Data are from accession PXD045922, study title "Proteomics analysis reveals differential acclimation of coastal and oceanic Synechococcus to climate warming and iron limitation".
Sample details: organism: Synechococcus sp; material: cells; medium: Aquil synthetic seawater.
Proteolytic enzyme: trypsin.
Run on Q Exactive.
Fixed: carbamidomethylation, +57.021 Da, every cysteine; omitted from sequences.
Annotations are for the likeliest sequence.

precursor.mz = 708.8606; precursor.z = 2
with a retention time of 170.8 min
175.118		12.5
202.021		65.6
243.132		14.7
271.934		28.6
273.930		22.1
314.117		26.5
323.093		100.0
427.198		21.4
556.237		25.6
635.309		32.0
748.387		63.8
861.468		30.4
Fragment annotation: {"175.118": "y1 +R", "635.309": "y6", "748.387": "y7 +L", "861.468": "y8 +I", "314.117": "b3 +[Gln->pyro-Glu]-QAM", "427.198": "b4 +L", "556.237": "b5 +E", "243.132": "LE internal"}
ID: [Gln->pyro-Glu]-QAMLEILSTNTGR
Posterior probability: 0.99
Modified residues: cyclisation to pyroglutamate on the N-terminus
Monoisotopic mass: 1415.7079 Da
Precursor neutral mass: 1415.707 Da
Stretches of unproven order: Q1-M3, S8-G12